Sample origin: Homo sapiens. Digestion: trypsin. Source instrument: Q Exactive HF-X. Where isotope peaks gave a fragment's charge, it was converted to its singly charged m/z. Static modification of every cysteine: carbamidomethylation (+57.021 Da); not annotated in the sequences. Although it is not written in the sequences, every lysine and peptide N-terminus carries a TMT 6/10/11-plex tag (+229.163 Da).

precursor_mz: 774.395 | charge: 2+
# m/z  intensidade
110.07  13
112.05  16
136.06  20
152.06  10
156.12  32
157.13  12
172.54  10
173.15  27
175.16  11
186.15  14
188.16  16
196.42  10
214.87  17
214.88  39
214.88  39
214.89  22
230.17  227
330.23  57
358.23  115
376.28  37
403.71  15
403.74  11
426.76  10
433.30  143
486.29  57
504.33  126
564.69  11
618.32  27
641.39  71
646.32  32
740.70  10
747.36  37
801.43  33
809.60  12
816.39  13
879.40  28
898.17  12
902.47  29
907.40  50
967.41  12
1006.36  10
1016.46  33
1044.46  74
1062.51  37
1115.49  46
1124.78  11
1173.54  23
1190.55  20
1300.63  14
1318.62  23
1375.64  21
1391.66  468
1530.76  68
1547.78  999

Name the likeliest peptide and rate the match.
1. QQCTCHAGK - 99%

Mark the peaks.
376.28 y1 +K | 433.30 y2 +G | 504.33 y3 +A | 641.39 y4 +H | 801.43 y5 +C | 902.47 y6 +T | 1062.51 y7 +C | 1190.55 y8 +Q | 358.23 b1 +Q | 486.29 b2 +Q | 646.32 b3 +C | 747.36 b4 +T | 907.40 b5 +C | 1044.46 b6 +H | 1115.49 b7 +A | 1173.54 y8-17 | 330.23 a1 | 618.32 a3 | 879.40 a5 | 1016.46 a6 | 1547.78 p | 110.07 H immonium | 230.17 cleaved tag